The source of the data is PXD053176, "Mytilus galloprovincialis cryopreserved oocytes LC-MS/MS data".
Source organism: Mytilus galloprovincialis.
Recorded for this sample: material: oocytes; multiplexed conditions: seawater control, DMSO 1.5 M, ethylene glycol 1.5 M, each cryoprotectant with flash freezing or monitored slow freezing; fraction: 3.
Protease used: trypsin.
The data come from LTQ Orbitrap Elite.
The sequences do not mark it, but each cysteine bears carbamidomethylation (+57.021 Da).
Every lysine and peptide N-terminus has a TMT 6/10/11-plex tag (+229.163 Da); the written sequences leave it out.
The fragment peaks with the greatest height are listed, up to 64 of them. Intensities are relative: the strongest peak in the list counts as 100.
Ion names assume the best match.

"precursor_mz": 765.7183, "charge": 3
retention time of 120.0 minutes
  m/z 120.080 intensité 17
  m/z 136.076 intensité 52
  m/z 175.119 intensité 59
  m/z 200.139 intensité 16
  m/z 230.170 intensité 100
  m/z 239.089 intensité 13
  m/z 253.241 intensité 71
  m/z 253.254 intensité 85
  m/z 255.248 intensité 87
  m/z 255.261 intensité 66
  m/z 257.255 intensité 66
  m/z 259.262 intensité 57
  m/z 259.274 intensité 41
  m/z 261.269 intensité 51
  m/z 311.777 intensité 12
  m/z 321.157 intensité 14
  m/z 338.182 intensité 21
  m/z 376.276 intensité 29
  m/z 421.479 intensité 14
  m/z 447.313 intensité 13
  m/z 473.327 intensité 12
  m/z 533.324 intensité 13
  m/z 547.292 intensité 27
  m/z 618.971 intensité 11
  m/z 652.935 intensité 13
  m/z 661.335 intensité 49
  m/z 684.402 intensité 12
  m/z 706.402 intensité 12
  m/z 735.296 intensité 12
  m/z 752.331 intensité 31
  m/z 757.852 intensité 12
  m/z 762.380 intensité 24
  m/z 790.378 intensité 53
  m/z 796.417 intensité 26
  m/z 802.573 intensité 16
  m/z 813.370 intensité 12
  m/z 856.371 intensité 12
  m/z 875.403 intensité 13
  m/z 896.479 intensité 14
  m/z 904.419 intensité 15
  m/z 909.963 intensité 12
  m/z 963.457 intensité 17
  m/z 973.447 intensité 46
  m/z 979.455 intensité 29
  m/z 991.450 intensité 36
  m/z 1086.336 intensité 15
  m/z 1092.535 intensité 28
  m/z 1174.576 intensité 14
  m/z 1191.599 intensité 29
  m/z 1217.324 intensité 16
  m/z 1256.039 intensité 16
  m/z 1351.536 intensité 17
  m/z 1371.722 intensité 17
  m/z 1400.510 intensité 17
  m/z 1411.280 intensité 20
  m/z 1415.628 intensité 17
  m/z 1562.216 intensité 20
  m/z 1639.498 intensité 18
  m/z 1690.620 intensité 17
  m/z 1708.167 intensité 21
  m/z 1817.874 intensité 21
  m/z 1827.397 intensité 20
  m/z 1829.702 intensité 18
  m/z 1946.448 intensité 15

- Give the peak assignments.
  175.119: y1
338.182: y2
752.331: y6
979.455: y8
1092.535: y9
1191.599: y10
547.292: b3
661.335: b4
790.378: b5
904.419: b6
991.450: b7
321.157: y2-NH3
735.296: y6-NH3
1174.576: y10-NH3
973.447: b7-H2O
762.380: a5
963.457: a7
136.076: immonium Y
230.170: intact tag

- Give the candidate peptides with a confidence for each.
  DTTNENSLVLNINGNEYR
Confidence: 99%

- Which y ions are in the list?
  y1, y2, y6, y8, y9 and y10.